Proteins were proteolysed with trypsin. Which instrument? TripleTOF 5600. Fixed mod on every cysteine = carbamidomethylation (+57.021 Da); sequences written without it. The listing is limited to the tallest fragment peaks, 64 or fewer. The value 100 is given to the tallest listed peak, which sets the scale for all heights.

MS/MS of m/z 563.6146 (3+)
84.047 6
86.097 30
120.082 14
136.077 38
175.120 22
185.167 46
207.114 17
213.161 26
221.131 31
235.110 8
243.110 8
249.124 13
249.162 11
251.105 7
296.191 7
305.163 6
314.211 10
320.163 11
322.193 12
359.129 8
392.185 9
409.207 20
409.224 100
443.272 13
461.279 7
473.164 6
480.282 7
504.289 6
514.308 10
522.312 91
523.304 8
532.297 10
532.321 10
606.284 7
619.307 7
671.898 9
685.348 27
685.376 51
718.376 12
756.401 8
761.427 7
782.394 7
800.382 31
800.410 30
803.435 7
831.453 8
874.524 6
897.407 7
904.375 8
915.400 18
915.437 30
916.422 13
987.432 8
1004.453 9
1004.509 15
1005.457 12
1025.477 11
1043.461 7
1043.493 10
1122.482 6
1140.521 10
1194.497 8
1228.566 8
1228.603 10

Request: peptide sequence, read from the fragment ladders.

A neutral mass of 1687.822 Da follows from the precursor at m/z 563.6146 with charge 3+.

Beginning at water plus a proton (19.018), read the y ions from the C-terminus:
y1 175.120: +156.102 = R
y2 322.193: +147.073 = F
y3 409.224: +87.031 = S
y4 522.312: +113.088 = L/I
y5 685.376: +163.064 = Y
y7 915.437: +230.061 = maybe D + D
y8 1043.493: +128.056 = Q
y10 1228.566: +185.073 = a gap that fits A + N, or G + Q (order open)
MH+ exceeds the last y ion by 460.26, corresponding to a gap that this step does not resolve

b series | from N-terminus | start H+ (1.007):
b2 213.161: +212.154 = a gap that fits L/I + V (order open)
b3 314.211: +101.050 = T
b4 461.279: +147.068 = F
b5 532.321: +71.042 = A

Given the precursor mass, the b ion at 532.321 and the y ion at 1043.493 break bonds that are 114.02 apart: N

The steps fix <212.154>TFANQ<230.061>YLSFR, where a mass stands for residues that they leave open. Read L as L or I.

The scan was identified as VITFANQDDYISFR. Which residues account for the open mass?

212.154: VI, 212.152 by calculation
230.061: DD, 230.054 by calculation
Whole peptide: calculated 1687.821 Da, measured 1687.822.

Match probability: 0.99
Marked peaks: imm L/I 86.097, imm F 120.082, imm Y 136.077, y1 175.120, a2 185.167, SF-CO internal 207.114, b2 213.161, TF-CO internal 221.131, SF internal 235.110, NQ internal 243.110, TF internal 249.124, y2-NH3 305.163, b3 314.211, TFA internal 320.163, y2 322.193, y6-NH3++ 392.185, y3 409.224, b4-H2O 443.272, b4 461.279, NQDD internal 473.164, y4-H2O 504.289, b5-H2O 514.308, y4 522.312, b5 532.321, y10-NH3++ 606.284, y5 685.376, b7-H2O 756.401, y6-H2O 782.394, y6 800.382, y7-H2O 897.407, y7 915.437, b9-NH3 987.432, b9 1004.453, y8-H2O 1025.477, y8 1043.493, y9-NH3 1140.521, y10 1228.566